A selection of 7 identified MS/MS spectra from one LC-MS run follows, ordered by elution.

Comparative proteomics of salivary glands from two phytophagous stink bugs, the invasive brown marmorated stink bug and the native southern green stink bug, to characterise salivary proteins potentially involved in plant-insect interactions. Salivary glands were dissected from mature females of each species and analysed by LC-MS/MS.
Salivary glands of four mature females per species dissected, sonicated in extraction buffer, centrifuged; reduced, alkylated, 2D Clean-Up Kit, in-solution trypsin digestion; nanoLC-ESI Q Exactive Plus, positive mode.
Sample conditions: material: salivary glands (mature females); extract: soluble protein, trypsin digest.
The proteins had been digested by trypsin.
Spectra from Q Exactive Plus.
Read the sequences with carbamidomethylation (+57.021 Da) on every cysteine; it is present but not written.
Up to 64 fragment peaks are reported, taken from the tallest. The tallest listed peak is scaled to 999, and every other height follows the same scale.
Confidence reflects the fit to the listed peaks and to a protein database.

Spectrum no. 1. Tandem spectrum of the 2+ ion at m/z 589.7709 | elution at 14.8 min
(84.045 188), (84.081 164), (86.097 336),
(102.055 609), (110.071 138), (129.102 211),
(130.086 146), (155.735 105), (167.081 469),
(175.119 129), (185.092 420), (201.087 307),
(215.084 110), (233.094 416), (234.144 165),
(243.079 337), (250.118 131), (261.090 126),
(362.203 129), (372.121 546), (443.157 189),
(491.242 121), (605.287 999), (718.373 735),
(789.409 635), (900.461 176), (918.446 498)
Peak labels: 605.287 y5 | 718.373 y6 | 789.409 y7 | 102.055 a1 | 372.121 b3-H2O | 918.446 y8 | 233.094 a2 | 243.079 b2-H2O | 86.097 imm. L/I | 201.087 internal-EA | 129.102 y1-H2O | 443.157 b4-H2O | 84.045 imm. E-H2O | 234.144 y2 | 84.081 imm. K-NH3 | 130.086 y1-NH3 | 362.203 y3 | 261.090 b2 | 491.242 y4
Peptide: EMEAINEQSK (99%)
Modifications: none
Intensity explained: 80%
Cleavages seen: 7 of 9

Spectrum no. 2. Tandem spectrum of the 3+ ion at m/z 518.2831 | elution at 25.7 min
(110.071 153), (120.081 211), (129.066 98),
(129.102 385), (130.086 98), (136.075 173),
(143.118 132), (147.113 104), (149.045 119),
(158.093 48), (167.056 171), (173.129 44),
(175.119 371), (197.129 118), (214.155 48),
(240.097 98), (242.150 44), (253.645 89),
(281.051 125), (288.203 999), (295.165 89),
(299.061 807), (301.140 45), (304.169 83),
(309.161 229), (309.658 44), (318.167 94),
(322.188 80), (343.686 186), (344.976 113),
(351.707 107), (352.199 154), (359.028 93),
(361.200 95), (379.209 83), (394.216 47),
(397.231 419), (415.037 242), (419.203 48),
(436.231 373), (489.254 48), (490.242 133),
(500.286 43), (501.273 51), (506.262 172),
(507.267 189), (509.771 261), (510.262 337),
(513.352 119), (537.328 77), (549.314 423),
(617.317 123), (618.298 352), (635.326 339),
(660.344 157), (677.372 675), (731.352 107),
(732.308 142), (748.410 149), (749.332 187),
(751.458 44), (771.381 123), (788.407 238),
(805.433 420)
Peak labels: 677.372 y5 | 549.314 y4 | 805.433 y6 | 436.231 y3 | 175.119 y1 | 618.298 b5-NH3 | 635.326 b5 | 788.407 y6-NH3 | 309.161 b5-H2O++ | 120.081 imm. F | 507.267 b4 | 660.344 y5-NH3 | 110.071 imm. H | 748.410 b6 | 490.242 b4-NH3 | 617.317 b5-H2O | 361.200 b3-H2O | 318.167 b5++ | 379.209 b3 | 322.188 y2 | 158.093 y1-NH3 | 489.254 b4-H2O | 419.203 y3-NH3 | 214.155 a2 | 242.150 b2
Peptide: QIHQQIQQLNFR (99%)
Modifications: none
Intensity explained: 43%
Cleavages seen: 10 of 11

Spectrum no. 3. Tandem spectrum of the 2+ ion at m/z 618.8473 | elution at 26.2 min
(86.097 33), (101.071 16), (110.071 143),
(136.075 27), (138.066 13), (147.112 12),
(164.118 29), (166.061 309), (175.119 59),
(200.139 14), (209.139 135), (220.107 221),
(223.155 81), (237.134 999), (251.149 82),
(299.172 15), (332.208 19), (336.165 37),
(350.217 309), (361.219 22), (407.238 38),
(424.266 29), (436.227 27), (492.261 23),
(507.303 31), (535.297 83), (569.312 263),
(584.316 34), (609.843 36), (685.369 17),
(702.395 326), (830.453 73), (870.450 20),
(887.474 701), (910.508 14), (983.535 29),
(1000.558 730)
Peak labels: 237.134 b2 | 1000.558 y9 | 887.474 y8 | 702.395 y6 | 350.217 b3 | 569.312 y10++ | 110.071 imm. H | 209.139 a2 | 535.297 b5 | 251.149 internal-HI | 223.155 internal-HI-CO | 830.453 y7 | 175.119 y1 | 407.238 b4 | 609.843 prec-H2O++ | 86.097 imm. L/I | 507.303 a5 | 983.535 y9-NH3 | 436.227 internal-HIGQ | 492.261 y4 | 361.219 y3 | 870.450 y8-NH3 | 332.208 b3-H2O | 685.369 y6-NH3 | 101.071 imm. Q | 299.172 internal-IGQ
Peptide: VHIGQPIMSVR (99%)
Modifications: none
Intensity explained: 85%
Cleavages seen: 8 of 10

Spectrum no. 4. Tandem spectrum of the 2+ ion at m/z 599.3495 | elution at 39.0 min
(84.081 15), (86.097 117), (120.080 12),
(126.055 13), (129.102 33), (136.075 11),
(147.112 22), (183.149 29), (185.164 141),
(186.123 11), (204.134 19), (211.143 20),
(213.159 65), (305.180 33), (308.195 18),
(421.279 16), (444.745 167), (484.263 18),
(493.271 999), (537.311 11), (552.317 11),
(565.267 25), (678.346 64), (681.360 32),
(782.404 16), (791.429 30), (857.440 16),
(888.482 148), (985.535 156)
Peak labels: 493.271 y9++ | 444.745 y8++ | 985.535 y9 | 888.482 y8 | 185.164 a2 | 86.097 imm. L/I | 213.159 b2 | 678.346 y6 | 305.180 y3 | 129.102 y1-H2O | 681.360 internal-PPILME | 791.429 y7 | 183.149 internal-PI-CO | 565.267 y5 | 147.112 y1 | 211.143 internal-PI | 204.134 y2 | 484.263 y9-H2O++ | 308.195 internal-PPI | 421.279 internal-PPIL | 84.081 imm. K-NH3 | 186.123 y2-H2O | 552.317 internal-PPILM
Peptide: IVPPILMETGK (99%)
Modifications: none
Intensity explained: 97%
Cleavages seen: 8 of 10

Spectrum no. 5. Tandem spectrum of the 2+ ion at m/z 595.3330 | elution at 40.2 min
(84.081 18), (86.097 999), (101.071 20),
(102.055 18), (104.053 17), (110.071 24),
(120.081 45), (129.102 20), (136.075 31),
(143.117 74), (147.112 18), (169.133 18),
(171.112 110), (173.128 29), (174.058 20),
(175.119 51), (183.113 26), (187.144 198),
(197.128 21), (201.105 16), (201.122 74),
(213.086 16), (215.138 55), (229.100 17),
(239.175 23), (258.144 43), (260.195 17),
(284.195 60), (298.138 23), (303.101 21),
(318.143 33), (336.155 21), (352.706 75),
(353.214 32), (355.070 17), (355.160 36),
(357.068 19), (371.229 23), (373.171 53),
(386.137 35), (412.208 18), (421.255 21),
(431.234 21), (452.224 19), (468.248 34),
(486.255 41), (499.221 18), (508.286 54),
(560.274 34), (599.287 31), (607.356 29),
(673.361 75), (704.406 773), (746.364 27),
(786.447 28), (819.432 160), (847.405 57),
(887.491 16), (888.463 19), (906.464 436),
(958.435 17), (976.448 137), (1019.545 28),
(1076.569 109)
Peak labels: 86.097 imm. L/I | 704.406 y6 | 906.464 y8 | 819.432 y7 | 171.112 b2 | 1076.569 y10 | 352.706 y6++ | 201.122 internal-IS | 143.117 a2 | 284.195 b3 | 508.286 y4 | 373.171 internal-GISD | 175.119 y1 | 120.081 imm. F | 258.144 internal-GIS | 486.255 b5 | 468.248 b5-H2O | 353.214 b4-H2O | 173.128 internal-IS-CO | 607.356 y5 | 1019.545 y9 | 183.113 internal-IS-H2O | 371.229 b4 | 421.255 y3 | 197.128 internal-PV | 888.463 y8-H2O | 169.133 internal-PV-CO | 213.086 internal-DP
Peptide: LGISDPVSFVR (99%)
Modifications: none
Intensity explained: 74%
Cleavages seen: 9 of 10

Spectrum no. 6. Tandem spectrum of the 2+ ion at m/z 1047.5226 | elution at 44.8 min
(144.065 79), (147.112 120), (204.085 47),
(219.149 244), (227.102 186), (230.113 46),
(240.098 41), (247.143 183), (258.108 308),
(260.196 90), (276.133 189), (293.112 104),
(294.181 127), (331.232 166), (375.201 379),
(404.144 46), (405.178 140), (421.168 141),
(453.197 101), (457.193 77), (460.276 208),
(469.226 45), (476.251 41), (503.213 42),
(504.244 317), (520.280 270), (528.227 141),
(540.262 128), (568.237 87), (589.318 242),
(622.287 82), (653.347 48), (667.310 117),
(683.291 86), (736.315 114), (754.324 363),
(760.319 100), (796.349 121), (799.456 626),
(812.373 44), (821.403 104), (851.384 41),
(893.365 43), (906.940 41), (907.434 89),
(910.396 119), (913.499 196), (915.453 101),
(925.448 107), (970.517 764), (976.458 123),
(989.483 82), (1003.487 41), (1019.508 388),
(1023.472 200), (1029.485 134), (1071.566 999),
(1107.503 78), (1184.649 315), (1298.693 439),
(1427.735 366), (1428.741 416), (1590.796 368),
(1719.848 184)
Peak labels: 1071.566 y10 | 970.517 y9 | 799.456 y7 | 1298.693 y12 | 1428.741 y13 M+1 | 375.201 b3 | 1590.796 y14 | 1427.735 y13 | 504.244 b4 | 1184.649 y11 | 258.108 internal-QE | 219.149 a2 | 589.318 y5 | 460.276 y4 | 1023.472 b8 | 913.499 y8 | 276.133 internal-FQ | 1719.848 y15 | 247.143 b2 | 331.232 y3 | 421.168 internal-QEY | 405.178 internal-FQE | 540.262 internal-PIEEA | 796.349 b6 | 147.112 y1 | 910.396 b7 | 667.310 b5 | 293.112 internal-EY | 915.453 y16-H2O++ | 260.196 y2 | 568.237 internal-FQEY | 989.483 y17-NH3++ | 1107.503 b9-NH3 | 653.347 internal-PIEEAI | 230.113 internal-QE-CO | 469.226 internal-PIEE | 893.365 b7-NH3 | 476.251 a4 | 240.098 internal-QE-H2O
Peptide: VFQEYENLTGNPIEEAIK (99%)
Modifications: none
Intensity explained: 75%
Cleavages seen: 15 of 17

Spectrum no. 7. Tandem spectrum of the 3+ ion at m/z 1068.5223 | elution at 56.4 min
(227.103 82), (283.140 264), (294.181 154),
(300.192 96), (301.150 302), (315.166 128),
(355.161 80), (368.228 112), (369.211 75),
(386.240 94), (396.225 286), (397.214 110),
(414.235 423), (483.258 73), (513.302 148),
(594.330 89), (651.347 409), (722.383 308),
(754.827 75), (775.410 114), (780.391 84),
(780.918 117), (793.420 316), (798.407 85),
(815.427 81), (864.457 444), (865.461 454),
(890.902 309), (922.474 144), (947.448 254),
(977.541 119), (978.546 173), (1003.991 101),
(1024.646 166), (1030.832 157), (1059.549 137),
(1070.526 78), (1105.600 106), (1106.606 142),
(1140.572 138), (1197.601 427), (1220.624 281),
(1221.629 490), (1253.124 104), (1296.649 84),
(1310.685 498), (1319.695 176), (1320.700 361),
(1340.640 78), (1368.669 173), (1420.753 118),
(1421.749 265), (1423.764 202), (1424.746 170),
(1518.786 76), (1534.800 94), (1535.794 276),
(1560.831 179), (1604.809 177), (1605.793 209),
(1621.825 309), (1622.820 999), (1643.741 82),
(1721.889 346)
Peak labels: 1310.685 y12 | 1197.601 y11 | 890.902 b17++ | 947.448 b18++ | 1423.764 y13 | 1560.831 y14 | 1368.669 y26++ | 1030.832 y29+++ | 922.474 y8 | 1140.572 y10 | 315.166 internal-SVQ | 780.918 y14++ | 775.410 y7 | 1253.124 y23++ | 1003.991 b19++ | 1296.649 y24++ | 1643.741 b16 | 355.161 internal-PEQ
Peptide: LPEQGSSGAQEEETTVHIIGAFFSVQSAQR (90%)
Modifications: none
Intensity explained: 25%
Cleavages seen: 11 of 29